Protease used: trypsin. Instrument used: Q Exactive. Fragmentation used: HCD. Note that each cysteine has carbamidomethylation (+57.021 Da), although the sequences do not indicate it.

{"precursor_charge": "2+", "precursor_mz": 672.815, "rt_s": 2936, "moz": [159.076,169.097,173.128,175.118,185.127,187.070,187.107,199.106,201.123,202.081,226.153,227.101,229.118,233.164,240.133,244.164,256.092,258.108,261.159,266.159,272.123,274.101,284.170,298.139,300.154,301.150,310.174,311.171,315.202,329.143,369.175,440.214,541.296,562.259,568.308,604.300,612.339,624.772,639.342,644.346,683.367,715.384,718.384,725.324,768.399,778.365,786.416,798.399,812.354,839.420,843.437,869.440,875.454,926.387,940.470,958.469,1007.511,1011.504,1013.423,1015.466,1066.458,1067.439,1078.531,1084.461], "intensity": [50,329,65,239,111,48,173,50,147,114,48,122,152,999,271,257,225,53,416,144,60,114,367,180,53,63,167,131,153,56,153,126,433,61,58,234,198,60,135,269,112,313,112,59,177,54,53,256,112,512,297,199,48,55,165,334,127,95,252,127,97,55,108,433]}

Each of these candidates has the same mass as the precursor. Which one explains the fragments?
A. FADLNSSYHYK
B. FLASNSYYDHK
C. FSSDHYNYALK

Option: B; peptide: FLASNSYYDHK.

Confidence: 0.99
Peak identities: 233.164 a2; 1084.461 y9; 261.159 b2; 284.170 y2; 1013.423 y8; 266.159 y2-H2O; 812.354 y6; 1066.458 y9-H2O; 562.259 y4; 725.324 y5; 1067.439 y9-NH3; 926.387 y7